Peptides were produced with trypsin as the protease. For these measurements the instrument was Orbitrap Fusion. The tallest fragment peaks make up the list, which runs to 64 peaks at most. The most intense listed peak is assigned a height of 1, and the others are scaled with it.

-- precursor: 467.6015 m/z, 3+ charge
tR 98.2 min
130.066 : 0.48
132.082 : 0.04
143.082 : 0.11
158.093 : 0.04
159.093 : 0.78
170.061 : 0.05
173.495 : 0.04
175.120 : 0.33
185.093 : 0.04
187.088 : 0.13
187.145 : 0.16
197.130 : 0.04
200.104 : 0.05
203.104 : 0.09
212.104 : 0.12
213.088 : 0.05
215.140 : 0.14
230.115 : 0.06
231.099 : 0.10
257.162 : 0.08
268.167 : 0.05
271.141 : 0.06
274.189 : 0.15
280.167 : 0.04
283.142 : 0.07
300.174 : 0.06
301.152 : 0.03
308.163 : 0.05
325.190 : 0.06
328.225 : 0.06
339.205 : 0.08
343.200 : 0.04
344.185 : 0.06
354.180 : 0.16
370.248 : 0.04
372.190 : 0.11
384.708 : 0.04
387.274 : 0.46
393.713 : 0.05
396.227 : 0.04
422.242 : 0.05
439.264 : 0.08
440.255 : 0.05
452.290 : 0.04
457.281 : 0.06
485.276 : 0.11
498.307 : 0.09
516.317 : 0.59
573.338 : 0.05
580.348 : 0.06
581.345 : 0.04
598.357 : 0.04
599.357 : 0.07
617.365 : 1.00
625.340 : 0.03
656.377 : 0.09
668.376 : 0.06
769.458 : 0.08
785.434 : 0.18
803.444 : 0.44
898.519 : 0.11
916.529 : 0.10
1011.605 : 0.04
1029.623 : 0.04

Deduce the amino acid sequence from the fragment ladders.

The precursor ion (m/z 467.6015, charge 3+) has a neutral mass of 1399.783 Da.

Reading from the C-terminal end, the y series starts at water plus a proton (19.018):
y1 175.120: +156.102 = R
y2 274.189: +99.069 = V
y3 387.274: +113.085 = L/I
y4 516.317: +129.043 = E
y5 617.365: +101.048 = T
y6 803.444: +186.079 = W
y7 916.529: +113.085 = L/I
y8 1029.623: +113.094 = L/I
Last y ion to MH+: 371.17 = an unread stretch

b series (read from the N-terminus; start 1.007, a proton):
b2 143.082: +142.075 = a mass that would fit A + A
b3 271.141: +128.059 = Q
b4 372.190: +101.049 = T
b5 485.276: +113.086 = L/I
b6 598.357: +113.081 = L/I

Together the steps give [gap 142.075]QTLLWTELVR, with each open stretch written as its mass. Each L may be isoleucine.

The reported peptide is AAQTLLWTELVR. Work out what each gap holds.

142.075 = AA (calculated 142.074)
The peptide's calculated mass is 1399.782 Da.

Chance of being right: 99%
What each peak is:
- y1, 175.120
- y2, 274.189
- y3, 387.274
- y4, 516.317
- y5, 617.365
- y6, 803.444
- y7, 916.529
- y8, 1029.623
- b2, 143.082
- b3, 271.141
- b4, 372.190
- b5, 485.276
- b6, 598.357
- y1-NH3, 158.093
- y2-NH3, 257.162
- y3-NH3, 370.248
- y4-H2O, 498.307
- y5-H2O, 599.357
- y6-H2O, 785.434
- y6-NH3 2+, 393.713
- y7-H2O, 898.519
- y8-H2O, 1011.605
- y11-H2O 2+, 656.377
- b4-H2O, 354.180
- b6-H2O, 580.348
- a5, 457.281
- internal-TL-CO, 187.145
- internal-TL-H2O, 197.130
- internal-AQ, 200.104
- internal-TE-CO, 203.104
- internal-QT-H2O, 212.104
- internal-TE-H2O, 213.088
- internal-TL, 215.140
- internal-QT, 230.115
- internal-TE, 231.099
- internal-AQT-H2O, 283.142
- internal-LW, 300.174
- internal-AQT, 301.152
- internal-QTL-H2O, 325.190
- internal-TLL, 328.225
- internal-QTL, 343.200
- internal-TEL, 344.185
- immonium W, 159.093